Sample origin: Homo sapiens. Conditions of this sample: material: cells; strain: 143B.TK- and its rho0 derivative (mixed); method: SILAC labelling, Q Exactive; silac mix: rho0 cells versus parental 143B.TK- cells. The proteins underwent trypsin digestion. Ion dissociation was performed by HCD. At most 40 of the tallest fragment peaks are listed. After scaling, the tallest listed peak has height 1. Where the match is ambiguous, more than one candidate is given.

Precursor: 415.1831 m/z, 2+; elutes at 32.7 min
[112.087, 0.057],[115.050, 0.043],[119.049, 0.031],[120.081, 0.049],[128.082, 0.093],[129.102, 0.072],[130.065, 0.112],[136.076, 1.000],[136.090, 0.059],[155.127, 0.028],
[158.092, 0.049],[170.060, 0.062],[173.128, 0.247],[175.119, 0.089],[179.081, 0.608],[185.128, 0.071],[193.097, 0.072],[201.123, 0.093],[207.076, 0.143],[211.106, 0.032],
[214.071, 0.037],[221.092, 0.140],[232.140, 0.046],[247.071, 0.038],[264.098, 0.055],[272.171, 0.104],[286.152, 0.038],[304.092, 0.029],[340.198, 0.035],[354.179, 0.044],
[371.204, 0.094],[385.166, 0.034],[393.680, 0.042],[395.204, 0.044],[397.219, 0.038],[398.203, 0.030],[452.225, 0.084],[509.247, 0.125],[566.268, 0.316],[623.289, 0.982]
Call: (carb)-YGGGGYGR
Match confidence: near certain
Alternatives: nothing close
Modified residues: carbamylation on the N-terminus
Molecular formula: C35H48N12O12
Theoretical neutral mass: 828.3515 Da
Matched intensity: 72%
Bond coverage: 7 of 7
Organism: Homo sapiens
Peak labels:
[112.087, 0.057] Imm-R-NH3,[115.050, 0.043] int. GG,[119.049, 0.031] ?,[120.081, 0.049] ?,[128.082, 0.093] ?,[129.102, 0.072] ?,[130.065, 0.112] ?,[136.076, 1.000] Imm-Y,[136.090, 0.059] ?,[155.127, 0.028] ?,
[158.092, 0.049] y1-NH3+,[170.060, 0.062] ?,[173.128, 0.247] ?,[175.119, 0.089] y1+,[179.081, 0.608] a1+,[185.128, 0.071] ?,[193.097, 0.072] int. GY-CO,[201.123, 0.093] ?,[207.076, 0.143] b1+,[211.106, 0.032] ?,
[214.071, 0.037] ?,[221.092, 0.140] int. GY,[232.140, 0.046] y2+,[247.071, 0.038] ?,[264.098, 0.055] b2+,[272.171, 0.104] ?,[286.152, 0.038] ?,[304.092, 0.029] ?,[340.198, 0.035] ?,[354.179, 0.044] ?,
[371.204, 0.094] ?,[385.166, 0.034] ?,[393.680, 0.042] ?,[395.204, 0.044] y3+,[397.219, 0.038] ?,[398.203, 0.030] ?,[452.225, 0.084] y4+,[509.247, 0.125] y5+,[566.268, 0.316] y6+,[623.289, 0.982] y7+